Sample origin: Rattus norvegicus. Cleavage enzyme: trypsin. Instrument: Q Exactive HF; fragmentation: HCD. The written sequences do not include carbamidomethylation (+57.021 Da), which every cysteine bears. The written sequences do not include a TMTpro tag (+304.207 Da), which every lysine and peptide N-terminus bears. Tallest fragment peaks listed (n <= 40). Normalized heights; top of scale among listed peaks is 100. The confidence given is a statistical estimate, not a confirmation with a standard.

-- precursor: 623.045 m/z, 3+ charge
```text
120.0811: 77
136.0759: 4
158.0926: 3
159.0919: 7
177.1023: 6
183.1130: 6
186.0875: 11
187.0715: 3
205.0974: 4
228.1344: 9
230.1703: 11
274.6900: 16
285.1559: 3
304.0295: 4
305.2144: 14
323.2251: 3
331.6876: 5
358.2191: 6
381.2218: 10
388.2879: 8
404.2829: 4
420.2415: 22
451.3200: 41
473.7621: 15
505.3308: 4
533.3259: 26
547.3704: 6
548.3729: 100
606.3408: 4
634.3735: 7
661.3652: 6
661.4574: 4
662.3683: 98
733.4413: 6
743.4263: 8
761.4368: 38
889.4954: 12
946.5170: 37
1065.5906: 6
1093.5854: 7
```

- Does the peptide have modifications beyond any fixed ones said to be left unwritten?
  No, none.

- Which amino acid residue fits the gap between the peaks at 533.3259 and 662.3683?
  The gap comes to 129.0424. The residue that fits is glutamate (E), residue mass 129.0426.

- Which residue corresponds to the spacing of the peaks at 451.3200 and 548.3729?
  A residue mass of 97.0528, that of proline (P), matches the observed gap of 97.0529.

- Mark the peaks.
  y1 451.3200, y2 548.3729, y2²⁺ 274.6900, y3 661.4574, b1 420.2415, b2 533.3259, b3 662.3683, b4 761.4368, b5 889.4954, b6 946.5170, b7 1093.5854, b4-H2O 743.4263, a2 505.3308, a3 634.3735, a4 733.4413, a7 1065.5906, internal QG-CO 158.0926, internal GF-CO 177.1023, internal QG 186.0875, internal GF 205.0974, internal VQ 228.1344, internal VQG 285.1559, immonium F 120.0811, cleaved tag 305.2144

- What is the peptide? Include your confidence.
  DIEVQGFLIPK
P(correct): 99%

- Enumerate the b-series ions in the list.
  b1, b2, b3, b4, b5, b6 and b7.